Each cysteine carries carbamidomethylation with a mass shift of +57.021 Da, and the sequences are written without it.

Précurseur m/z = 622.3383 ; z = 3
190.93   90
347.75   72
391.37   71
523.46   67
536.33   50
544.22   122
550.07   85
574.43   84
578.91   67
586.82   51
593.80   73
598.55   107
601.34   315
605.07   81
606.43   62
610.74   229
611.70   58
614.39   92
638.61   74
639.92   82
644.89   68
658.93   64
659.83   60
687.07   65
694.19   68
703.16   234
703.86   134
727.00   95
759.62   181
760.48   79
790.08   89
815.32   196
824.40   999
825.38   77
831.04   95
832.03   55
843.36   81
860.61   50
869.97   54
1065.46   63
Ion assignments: 190.93 [a2]; 347.75 [b3]; 574.43 [y10 2+]; 598.55 [y15 3+]; 601.34 [b10-H2O 2+]; 610.74 [b10 2+]; 644.89 [y6]; 703.16 [y12 2+ or b12 2+]; 759.62 [y13 2+]; 815.32 [y14-NH3 2+ or y14-H2O 2+]; 824.40 [y14 2+]; 831.04 [b7]; 832.03 [b7 iso1]
First choice: AFEIEKLKNM[Oxidation]ALANEK - 0.90
PTMs: oxidation on M10; Elemental formula: C82H137N21O26S; Organism: Trichococcus patagoniensis

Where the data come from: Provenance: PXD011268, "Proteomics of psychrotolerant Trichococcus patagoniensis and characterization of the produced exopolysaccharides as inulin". Sample source (organism): Trichococcus patagoniensis. Cells lysed by French press; 40 µg protein run briefly on SDS gel, Coomassie stained, reduced and carbamidomethylated, cut into 4 slices, in-gel trypsin digestion; nanoLC–LTQ-Orbitrap XL MS/MS. The sample: strain: DSM 18806T; material: cells; treatment: growth at 0 °C; extract: French press lysate, in-gel tryptic digest; fraction: gel slice d. The sample was digested using trypsin. Ion dissociation was performed by CID. Fragment tolerance: 0.5 m/z.